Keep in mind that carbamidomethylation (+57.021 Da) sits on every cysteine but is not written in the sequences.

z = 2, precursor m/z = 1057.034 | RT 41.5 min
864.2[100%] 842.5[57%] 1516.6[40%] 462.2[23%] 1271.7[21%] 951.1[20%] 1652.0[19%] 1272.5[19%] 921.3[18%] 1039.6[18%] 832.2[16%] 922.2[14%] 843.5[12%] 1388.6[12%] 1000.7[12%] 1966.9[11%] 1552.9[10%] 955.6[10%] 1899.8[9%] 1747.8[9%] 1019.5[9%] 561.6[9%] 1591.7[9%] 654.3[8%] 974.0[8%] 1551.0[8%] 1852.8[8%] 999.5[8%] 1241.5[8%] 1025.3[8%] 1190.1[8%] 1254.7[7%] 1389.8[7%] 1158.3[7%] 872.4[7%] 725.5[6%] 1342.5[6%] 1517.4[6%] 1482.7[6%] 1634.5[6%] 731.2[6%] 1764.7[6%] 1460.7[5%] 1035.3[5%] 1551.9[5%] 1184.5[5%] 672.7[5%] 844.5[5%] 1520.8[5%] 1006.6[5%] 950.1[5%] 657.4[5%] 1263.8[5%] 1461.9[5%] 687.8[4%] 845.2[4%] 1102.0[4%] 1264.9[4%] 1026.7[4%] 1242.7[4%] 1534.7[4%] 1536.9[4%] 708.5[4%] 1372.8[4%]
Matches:
1) DGVDPIGAM[Oxidation]GNDIPLAVLSDK, probability 0.99
Molecular formula: C90H149N23O33S | Cleavages seen: 11 of 20 | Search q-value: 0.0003 | Observed mass: 2112.053 Da
Assignments: 864.2 = y17++, 842.5 = y8, 1516.6 = y15, 462.2 = y4, 1271.7 = b13, 1652.0 = b17, 843.5 = y8 13C, 1388.6 = y13, 1966.9 = b20, 1552.9 = b16, 955.6 = y9, 1747.8 = b18-NH3, 561.6 = y5, 654.3 = b7, 999.5 = y20++, 1241.5 = y12, 1025.3 = b11-H2O, 1254.7 = b13-NH3, 1389.8 = y13 13C, 1158.3 = b12, 872.4 = b9, 725.5 = b8, 1242.7 = y12 13C, 1534.7 = b16-H2O

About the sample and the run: The study's record names Acetobacterium wieringae and Anaerotignum neopropionicum DSM 3847. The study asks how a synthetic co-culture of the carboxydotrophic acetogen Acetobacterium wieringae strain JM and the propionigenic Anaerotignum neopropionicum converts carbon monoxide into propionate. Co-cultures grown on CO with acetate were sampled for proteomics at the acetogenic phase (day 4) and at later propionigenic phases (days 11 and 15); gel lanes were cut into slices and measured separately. Experimental condition: strain: Acetobacterium wieringae strain JM + Anaerotignum neopropionicum DSM 3847; material: cell pellet; treatment: carbon monoxide with 20 mM acetate; medium: basal medium with 1 mM formate, 0.1 g/L yeast extract, 20 mM acetate, CO/N2/CO2 (50:30:20) headspace; time: day 4; extract: SDS lysate, in-gel trypsin digest; fraction: gel slice 1. Digestion was done with trypsin. How were the spectra acquired? On LTQ Orbitrap, using CID. Expect fragment mass errors of up to 0.5 m/z.